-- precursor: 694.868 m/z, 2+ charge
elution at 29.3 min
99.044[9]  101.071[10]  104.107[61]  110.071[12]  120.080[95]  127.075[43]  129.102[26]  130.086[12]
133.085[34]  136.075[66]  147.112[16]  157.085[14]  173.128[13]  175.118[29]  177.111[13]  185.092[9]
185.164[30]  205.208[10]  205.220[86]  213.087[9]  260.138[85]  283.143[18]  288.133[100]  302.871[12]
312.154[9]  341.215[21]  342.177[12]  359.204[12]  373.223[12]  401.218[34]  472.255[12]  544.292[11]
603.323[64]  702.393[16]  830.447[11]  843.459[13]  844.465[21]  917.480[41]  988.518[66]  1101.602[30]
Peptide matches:
#1 (+26.02)-NFLASQVPFPSR: 85%
Theoretical neutral mass: 1387.7248 Da
Matched intensity: 53%
Observed mass: 1387.721 Da
Peak assignments:
- 175.12: y1
- 359.20: y3
- 603.32: y5
- 702.39: y6
- 830.45: y7
- 917.48: y8
- 988.52: y9
- 1101.60: y10
- 288.13: b2
- 401.22: b3
- 472.26: b4
- 342.18: y3-NH3
- 260.14: a2
- 373.22: a3
- 185.09: internal-PS
- 101.07: immonium Q
- 120.08: immonium F

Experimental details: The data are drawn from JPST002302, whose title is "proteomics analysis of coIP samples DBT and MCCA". The sample analysed here came from Mus musculus. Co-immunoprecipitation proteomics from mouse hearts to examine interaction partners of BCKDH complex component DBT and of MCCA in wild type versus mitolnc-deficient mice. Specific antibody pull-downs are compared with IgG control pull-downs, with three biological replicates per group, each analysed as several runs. Recorded for this sample: treatment: anti-DBT antibody pull-down. The peptides result from digestion with trypsin. Instrument: Q Exactive (fragmentation by HCD).